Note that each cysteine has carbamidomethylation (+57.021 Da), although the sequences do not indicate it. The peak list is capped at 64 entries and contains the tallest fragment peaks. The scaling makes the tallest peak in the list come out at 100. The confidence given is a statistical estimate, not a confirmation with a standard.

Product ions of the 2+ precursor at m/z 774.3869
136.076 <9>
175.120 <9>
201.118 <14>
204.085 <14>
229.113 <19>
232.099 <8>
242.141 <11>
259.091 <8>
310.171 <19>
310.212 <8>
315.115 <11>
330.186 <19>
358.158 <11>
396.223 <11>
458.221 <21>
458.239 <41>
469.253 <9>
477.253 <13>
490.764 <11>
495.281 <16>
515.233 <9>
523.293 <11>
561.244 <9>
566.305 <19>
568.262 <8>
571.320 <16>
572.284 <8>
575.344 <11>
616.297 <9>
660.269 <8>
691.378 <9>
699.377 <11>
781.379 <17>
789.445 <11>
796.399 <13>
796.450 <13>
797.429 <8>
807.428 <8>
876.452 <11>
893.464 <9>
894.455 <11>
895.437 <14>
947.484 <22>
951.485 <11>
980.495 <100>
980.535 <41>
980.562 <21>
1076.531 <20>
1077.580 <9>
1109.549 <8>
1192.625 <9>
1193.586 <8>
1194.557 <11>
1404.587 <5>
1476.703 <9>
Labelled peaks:
980.535 → y9
458.239 → y4
310.171 → b3
571.320 → y5
490.764 → y9^2
699.377 → y6
175.120 → y1
568.262 → b5
1109.549 → y10
Interpretation: (pyro)-QVVEEPSPQLPADR
ID confidence: very high
Modified residues: cyclisation to pyroglutamate on the N-terminus | Chemical formula: C67H106N18O24 | Calculated mass: 1546.7627 Da | Intensity explained: 20% | Bonds covered: 7 of 13 | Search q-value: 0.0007 | Species: Homo sapiens | Measured neutral mass: 1546.759 Da

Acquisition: Species: Homo sapiens. Tryptic digest of 4 µg cell lysate injected directly on a 2 m, 100 µm i.d. monolithic silica C18 capillary column; 8 h gradient at 500 nL/min; TripleTOF 5600; UniProt search, 1% FDR. The digesting enzyme was trypsin. The instrument in this experiment was TripleTOF 5600.